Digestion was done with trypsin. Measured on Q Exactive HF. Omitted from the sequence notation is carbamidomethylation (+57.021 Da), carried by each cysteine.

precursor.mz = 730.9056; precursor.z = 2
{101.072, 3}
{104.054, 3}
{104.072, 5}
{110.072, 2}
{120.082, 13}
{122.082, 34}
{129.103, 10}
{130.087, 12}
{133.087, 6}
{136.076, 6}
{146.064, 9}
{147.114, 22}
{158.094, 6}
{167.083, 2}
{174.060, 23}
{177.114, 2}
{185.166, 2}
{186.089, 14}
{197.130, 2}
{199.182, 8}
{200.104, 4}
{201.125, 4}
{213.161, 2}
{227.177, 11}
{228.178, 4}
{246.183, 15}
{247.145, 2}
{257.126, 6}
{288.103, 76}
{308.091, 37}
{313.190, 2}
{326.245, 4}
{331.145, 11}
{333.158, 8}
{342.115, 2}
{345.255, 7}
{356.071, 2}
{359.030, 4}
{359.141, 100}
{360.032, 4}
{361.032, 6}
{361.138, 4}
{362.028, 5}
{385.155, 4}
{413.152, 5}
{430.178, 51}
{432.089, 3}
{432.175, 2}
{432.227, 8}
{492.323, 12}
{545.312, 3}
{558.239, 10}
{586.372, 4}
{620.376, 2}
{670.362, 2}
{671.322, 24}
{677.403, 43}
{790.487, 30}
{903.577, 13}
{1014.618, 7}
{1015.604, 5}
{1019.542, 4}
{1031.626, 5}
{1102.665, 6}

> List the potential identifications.
(ac)-MNAAQLIGQFVVK
ID confidence: 99%

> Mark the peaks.
101.07 → imm(Q)
104.05 → imm(M)
120.08 → imm(F)
129.10 → y1-H2O
130.09 → y1-NH3
146.06 → a1
147.11 → y1
158.09 → int(NA-CO)
174.06 → b1
186.09 → int(NA)
199.18 → int(LI-CO)
200.10 → int(AQ)
227.18 → int(LI)
246.18 → y2
247.15 → int(FV)
257.13 → int(NAA)
288.10 → b2
313.19 → int(AQL)
331.15 → a3
333.16 → int(GQF)
342.12 → b3-NH3
345.26 → y3
359.14 → b3
413.15 → b4-NH3
430.18 → b4
432.23 → int(GQFV)
492.32 → y4
558.24 → b5
620.38 → y5
671.32 → b6
677.40 → y6
790.49 → y7
903.58 → y8
1031.63 → y9
1102.67 → y10

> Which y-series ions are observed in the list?
y1, y2, y3, y4, y5, y6, y7, y8, y9 and y10.